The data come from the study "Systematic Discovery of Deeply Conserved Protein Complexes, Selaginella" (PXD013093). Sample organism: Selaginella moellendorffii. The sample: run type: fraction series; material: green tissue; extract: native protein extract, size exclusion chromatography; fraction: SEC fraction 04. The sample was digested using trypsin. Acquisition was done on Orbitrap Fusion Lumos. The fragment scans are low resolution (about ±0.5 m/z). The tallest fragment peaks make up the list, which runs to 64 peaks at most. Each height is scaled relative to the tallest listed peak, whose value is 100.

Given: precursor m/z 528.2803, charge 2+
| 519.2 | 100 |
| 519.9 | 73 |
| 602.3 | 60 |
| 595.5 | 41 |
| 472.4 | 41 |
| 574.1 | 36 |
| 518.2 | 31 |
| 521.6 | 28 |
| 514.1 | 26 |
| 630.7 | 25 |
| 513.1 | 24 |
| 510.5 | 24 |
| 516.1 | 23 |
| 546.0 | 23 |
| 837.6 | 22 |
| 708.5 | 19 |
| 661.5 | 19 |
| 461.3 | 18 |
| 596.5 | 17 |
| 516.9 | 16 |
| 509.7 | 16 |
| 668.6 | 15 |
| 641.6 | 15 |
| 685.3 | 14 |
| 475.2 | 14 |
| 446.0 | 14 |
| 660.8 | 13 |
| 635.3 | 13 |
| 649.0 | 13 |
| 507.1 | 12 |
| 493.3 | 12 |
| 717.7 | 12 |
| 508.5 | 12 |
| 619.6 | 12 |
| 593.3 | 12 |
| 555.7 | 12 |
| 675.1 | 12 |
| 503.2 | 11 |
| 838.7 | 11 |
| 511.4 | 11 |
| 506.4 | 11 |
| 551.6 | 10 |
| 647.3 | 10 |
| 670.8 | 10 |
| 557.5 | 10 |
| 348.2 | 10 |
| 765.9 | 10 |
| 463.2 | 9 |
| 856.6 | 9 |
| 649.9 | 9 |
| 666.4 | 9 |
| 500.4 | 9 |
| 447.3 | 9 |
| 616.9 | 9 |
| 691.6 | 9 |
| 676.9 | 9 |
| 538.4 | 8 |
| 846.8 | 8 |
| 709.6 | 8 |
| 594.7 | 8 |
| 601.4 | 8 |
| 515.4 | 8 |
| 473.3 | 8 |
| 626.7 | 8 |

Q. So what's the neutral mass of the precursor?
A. Using (m/z − 1.00728) × 2, the mass is 1054.546 Da.

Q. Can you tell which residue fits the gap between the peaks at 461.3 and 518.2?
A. The spacing of 56.9 matches glycine (G), whose residue mass is 57.0.

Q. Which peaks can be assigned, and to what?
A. b3 348.2 | b4 461.3 | b5 518.2 | precursor-H2O(2+) 519.2 | y4 538.4 | y5 595.5 | y5 isotope 596.5 | y6 708.5 | y6 isotope 709.6 | y7 837.6 | y7 isotope 838.7

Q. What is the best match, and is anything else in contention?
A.
1) FAELGTVYR (very strong, 98%)

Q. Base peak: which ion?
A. The peak at m/z 519.2 is the ion precursor-H2O(2+), which here means the whole peptide after loss of water.

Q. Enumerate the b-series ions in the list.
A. b3, b4 and b5.

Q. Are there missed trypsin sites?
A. Zero.

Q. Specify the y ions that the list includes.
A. y4, y5, y6 and y7.